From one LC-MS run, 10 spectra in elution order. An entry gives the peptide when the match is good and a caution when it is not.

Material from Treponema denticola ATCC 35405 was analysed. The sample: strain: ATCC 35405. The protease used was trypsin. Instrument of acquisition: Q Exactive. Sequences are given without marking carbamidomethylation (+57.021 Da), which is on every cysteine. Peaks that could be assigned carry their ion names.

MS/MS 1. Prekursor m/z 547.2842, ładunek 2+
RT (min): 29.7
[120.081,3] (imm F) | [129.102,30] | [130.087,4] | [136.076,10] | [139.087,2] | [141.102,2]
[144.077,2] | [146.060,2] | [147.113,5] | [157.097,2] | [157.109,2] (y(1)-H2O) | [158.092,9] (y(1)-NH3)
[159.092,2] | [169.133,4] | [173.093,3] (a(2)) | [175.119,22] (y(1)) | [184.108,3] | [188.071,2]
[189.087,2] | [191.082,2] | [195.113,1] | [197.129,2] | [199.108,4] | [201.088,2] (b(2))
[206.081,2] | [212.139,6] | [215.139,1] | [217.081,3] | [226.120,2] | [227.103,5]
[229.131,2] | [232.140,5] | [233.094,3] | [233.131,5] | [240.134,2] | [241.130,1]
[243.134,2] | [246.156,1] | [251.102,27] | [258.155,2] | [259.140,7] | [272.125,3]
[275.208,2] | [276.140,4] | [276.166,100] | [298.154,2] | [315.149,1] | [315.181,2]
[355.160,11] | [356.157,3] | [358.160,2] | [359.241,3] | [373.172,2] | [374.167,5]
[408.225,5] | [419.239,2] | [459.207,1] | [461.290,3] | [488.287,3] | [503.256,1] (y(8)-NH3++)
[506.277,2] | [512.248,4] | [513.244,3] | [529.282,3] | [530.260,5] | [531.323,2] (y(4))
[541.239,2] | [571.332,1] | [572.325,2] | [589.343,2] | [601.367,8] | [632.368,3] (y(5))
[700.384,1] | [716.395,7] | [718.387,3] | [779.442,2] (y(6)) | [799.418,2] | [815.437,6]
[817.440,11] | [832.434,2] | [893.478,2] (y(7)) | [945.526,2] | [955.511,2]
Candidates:
- AENFTIKDR: more likely than not
Observed mass: 1092.554 Da
Probable co-eluting peptide: M(ox)KTDIEIAR, charge 2, m/z 546.79; its peaks: y(2) 246.156, y(3) 359.241, y(5) 601.367, y(6) 716.395, y(7) 817.440

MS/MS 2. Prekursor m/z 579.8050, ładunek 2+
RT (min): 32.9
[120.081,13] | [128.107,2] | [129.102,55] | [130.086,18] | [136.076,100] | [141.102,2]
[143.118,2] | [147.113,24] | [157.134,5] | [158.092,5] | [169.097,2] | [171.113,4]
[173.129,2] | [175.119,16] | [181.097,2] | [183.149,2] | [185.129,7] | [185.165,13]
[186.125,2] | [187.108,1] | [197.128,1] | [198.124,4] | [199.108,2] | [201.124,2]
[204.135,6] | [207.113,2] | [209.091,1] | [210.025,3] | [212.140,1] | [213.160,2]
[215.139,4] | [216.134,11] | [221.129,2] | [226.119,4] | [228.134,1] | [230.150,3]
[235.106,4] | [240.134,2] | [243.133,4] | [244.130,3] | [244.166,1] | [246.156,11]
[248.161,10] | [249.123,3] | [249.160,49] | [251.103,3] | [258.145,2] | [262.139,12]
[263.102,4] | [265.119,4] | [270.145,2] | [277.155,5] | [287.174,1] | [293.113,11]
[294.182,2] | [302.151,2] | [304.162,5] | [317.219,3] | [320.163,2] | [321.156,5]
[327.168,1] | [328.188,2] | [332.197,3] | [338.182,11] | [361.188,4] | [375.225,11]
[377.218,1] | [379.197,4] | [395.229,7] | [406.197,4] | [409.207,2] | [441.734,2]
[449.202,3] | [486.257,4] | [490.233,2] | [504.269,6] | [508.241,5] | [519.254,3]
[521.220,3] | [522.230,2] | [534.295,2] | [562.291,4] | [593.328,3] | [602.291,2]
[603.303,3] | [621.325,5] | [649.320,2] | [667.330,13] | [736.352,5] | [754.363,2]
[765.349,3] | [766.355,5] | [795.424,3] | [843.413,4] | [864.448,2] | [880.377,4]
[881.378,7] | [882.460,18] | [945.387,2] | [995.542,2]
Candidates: no reliable match
Observed mass: 1157.595 Da

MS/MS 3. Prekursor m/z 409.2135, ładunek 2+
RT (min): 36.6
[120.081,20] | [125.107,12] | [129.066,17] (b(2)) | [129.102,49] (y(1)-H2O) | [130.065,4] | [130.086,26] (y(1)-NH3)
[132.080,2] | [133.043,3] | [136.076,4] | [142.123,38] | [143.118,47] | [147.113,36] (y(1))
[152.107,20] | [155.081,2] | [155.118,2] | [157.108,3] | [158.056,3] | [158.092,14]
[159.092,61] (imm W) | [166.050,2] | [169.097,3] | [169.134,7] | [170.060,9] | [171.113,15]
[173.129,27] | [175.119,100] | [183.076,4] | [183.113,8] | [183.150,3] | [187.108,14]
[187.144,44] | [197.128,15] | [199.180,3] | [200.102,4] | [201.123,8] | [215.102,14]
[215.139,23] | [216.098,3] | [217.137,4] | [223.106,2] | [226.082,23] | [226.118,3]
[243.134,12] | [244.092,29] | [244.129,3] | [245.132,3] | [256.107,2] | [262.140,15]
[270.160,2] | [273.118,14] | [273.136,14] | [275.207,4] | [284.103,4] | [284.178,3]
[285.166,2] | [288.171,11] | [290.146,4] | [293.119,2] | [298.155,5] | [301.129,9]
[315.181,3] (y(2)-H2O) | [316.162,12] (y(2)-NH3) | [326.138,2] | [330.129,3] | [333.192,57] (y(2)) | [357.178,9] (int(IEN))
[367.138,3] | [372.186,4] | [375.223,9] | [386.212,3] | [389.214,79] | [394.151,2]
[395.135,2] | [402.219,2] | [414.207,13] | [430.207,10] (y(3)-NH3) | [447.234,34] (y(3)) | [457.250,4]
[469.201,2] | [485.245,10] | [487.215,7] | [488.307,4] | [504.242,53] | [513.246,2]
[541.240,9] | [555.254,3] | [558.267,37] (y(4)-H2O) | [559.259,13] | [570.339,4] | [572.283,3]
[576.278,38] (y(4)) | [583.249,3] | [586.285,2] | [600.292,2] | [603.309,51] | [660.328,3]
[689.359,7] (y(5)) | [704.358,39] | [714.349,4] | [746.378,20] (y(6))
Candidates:
- AGIENWK: almost certain
Modified residues: none
Explained intensity: 30%
Protein: OmpA family protein (TDE_2028, Q73L37)
Observed mass: 816.412 Da

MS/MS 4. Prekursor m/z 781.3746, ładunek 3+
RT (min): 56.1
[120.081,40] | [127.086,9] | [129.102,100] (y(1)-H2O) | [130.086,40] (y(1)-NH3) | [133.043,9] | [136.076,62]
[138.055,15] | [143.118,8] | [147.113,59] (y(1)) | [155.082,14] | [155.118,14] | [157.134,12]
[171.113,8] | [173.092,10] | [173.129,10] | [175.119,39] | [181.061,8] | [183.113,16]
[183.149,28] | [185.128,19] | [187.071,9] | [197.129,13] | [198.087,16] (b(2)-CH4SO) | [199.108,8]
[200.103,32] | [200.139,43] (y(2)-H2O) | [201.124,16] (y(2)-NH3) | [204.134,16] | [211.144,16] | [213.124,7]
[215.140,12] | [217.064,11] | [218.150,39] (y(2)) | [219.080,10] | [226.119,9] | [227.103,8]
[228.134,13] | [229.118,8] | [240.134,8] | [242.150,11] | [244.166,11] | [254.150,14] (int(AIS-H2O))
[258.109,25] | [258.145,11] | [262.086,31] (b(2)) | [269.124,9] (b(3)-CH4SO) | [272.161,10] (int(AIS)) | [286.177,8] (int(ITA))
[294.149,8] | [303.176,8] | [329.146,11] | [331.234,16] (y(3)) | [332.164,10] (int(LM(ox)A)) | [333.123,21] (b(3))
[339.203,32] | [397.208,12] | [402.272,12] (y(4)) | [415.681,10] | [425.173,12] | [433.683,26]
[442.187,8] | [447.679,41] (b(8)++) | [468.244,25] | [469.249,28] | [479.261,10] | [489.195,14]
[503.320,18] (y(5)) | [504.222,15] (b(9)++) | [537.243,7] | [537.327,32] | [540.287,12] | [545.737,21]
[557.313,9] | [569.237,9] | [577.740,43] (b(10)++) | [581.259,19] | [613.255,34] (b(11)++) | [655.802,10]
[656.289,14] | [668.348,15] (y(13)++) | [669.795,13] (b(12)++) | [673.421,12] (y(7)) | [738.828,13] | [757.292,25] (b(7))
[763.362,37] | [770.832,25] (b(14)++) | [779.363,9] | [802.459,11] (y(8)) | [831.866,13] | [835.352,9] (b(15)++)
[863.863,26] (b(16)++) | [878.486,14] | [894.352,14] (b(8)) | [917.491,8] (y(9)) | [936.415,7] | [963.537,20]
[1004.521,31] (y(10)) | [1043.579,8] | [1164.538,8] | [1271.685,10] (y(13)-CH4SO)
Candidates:
- M(ox)NAHSAEHLM(ox)AISDEGITALAK: almost certain
Modified residues: oxidation on M1 and oxidation on M10
Explained intensity: 44%
Protein: Imidazolonepropionase (hutI, Q73RN8)
Observed mass: 2341.102 Da

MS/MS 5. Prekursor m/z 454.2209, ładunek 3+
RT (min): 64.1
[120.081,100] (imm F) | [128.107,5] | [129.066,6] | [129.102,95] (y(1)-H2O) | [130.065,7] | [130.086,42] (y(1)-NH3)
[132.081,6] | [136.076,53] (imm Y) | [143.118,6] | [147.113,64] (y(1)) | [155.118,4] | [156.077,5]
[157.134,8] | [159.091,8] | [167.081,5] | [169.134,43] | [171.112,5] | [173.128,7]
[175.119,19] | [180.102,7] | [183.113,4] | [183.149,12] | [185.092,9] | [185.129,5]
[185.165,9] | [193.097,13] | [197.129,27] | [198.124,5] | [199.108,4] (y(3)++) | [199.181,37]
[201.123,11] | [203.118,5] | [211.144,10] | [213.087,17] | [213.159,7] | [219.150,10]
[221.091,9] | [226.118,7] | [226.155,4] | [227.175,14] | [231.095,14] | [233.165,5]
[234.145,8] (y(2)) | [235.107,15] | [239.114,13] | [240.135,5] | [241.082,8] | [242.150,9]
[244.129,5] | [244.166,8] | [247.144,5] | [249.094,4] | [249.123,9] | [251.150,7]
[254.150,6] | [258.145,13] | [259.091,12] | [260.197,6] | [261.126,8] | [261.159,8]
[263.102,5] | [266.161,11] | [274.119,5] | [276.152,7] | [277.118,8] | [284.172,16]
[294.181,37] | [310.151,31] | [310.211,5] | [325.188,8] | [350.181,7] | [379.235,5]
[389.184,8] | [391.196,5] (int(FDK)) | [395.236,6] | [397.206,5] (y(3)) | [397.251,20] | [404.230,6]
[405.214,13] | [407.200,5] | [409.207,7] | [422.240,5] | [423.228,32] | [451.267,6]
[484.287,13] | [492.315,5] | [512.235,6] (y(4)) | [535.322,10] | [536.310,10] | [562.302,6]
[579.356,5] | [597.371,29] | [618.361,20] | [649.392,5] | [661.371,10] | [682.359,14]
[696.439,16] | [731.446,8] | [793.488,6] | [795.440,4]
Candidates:
- MDFDKLVDYSK: less likely
Observed mass: 1359.641 Da

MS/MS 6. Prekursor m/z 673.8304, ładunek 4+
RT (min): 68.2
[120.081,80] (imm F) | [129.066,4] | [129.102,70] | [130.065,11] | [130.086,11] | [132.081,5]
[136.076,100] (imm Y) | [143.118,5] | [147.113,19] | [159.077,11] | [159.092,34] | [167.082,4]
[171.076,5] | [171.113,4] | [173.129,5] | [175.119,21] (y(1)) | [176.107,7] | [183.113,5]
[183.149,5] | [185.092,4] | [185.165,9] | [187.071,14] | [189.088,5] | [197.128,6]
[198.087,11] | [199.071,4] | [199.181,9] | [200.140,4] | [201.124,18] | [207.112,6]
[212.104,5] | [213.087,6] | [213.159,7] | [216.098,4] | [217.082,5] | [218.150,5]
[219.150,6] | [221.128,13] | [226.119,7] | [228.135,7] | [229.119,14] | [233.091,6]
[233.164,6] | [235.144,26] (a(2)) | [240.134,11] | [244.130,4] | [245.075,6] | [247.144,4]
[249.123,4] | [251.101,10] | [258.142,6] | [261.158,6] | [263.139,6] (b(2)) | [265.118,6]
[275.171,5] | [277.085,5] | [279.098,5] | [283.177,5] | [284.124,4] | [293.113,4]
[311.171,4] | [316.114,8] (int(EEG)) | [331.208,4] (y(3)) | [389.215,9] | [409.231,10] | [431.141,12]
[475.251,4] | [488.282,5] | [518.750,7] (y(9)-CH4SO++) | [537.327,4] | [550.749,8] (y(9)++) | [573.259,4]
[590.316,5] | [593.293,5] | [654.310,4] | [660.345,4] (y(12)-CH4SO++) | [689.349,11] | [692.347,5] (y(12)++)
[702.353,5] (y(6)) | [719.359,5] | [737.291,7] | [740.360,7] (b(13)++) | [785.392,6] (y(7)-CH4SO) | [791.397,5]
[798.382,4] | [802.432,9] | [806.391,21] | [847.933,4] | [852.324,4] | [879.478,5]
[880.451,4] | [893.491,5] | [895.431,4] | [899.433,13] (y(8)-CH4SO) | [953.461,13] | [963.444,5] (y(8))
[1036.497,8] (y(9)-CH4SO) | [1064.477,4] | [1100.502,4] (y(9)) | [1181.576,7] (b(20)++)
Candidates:
- VYEEGEKVLFDLGIHNM(ox)NQEGVR: more likely than not
Observed mass: 2691.292 Da

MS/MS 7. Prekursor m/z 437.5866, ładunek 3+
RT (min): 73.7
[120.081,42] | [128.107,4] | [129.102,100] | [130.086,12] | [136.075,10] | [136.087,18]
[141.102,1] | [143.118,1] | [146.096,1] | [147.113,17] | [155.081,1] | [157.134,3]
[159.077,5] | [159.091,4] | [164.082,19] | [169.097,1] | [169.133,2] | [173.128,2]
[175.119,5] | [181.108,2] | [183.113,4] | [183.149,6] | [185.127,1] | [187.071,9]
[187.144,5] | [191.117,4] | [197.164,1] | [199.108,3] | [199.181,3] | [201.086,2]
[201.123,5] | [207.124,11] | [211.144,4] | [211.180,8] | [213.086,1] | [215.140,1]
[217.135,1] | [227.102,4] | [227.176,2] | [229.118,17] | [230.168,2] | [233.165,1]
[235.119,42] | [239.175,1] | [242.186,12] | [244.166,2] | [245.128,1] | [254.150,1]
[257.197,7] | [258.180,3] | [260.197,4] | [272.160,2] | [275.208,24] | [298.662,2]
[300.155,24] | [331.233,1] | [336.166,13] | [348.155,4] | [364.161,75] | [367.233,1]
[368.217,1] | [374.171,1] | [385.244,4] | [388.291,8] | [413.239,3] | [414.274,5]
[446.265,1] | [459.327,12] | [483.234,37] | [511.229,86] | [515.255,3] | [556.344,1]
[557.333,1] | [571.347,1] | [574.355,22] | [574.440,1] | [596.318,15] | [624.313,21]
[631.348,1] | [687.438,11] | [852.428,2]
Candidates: not identified
Observed mass: 1309.738 Da

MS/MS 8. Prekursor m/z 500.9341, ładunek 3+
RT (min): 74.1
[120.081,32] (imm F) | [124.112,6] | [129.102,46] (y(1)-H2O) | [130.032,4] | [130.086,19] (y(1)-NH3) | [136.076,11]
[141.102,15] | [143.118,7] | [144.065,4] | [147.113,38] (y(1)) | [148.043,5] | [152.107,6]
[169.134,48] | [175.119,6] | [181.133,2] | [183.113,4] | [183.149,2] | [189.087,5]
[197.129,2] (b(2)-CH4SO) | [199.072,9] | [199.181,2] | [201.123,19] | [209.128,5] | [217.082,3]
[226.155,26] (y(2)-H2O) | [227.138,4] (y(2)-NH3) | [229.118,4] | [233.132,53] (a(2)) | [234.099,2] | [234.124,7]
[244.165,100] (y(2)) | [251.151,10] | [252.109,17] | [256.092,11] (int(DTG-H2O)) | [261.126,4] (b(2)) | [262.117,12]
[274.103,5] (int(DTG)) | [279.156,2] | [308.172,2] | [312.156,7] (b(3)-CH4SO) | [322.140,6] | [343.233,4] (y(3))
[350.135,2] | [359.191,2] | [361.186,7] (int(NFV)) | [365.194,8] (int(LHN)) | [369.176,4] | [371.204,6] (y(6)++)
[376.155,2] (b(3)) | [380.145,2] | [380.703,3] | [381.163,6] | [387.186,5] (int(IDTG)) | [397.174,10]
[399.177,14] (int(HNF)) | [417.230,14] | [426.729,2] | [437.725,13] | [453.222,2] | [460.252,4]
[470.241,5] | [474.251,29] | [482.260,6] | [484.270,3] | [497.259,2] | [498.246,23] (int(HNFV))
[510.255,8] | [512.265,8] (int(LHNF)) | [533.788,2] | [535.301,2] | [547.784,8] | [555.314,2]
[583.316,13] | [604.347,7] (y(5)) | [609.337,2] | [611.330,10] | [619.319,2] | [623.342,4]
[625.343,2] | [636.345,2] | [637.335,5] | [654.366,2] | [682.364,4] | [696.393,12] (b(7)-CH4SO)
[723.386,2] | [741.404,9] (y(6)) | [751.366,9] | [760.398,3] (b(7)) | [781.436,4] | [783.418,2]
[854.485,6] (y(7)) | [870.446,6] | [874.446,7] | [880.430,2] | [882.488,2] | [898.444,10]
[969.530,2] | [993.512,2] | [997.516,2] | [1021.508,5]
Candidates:
- M(ox)IDTGILHNFVPK: almost certain
Modified residues: oxidation on M1
Explained intensity: 50%
Protein: Lipoprotein (TDE_0186, Q73RA5)
Observed mass: 1499.780 Da

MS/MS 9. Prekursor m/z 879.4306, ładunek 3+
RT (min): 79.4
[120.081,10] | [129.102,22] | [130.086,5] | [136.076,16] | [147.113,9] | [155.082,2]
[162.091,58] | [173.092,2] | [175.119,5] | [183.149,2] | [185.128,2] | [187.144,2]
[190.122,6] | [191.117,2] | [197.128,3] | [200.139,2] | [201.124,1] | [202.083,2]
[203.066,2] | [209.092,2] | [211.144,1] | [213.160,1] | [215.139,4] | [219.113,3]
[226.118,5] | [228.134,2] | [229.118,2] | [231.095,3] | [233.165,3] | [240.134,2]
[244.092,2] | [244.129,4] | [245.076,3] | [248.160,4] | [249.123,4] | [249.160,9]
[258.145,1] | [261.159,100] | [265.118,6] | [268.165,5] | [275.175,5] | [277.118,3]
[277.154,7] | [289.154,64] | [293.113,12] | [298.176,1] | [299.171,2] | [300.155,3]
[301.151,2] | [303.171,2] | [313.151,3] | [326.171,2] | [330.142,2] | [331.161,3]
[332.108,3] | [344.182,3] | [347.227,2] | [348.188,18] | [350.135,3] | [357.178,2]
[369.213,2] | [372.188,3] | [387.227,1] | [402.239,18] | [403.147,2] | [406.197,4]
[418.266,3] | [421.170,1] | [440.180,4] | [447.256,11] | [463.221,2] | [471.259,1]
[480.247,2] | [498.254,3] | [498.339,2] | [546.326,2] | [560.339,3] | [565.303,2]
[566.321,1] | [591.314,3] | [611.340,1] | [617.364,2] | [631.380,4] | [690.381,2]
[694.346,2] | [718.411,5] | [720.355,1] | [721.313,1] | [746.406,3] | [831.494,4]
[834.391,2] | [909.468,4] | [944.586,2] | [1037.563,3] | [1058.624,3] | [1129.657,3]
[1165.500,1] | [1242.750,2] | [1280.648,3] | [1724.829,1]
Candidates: unassigned
Observed mass: 2635.270 Da
Several fragments fit a peptide of similar m/z: ATITELANLITAQAVTK, charge 2, m/z 879.50; its peaks: y(1) 147.113, b(2) 173.092, y(2) 248.160, y(3) 347.227, y(4) 418.266, y(5) 546.326, y(6) 617.364, y(7) 718.411, y(8) 831.494, y(10) 1058.624, y(11) 1129.657, y(12) 1242.750

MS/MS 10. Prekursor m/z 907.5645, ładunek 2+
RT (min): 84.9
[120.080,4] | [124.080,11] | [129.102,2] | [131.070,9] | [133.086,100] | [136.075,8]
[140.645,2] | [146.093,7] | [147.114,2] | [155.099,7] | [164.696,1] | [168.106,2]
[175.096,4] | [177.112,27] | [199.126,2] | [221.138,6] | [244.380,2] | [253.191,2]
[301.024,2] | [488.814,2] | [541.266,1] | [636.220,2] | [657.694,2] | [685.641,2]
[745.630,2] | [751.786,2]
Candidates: not identified
Observed mass: 1813.114 Da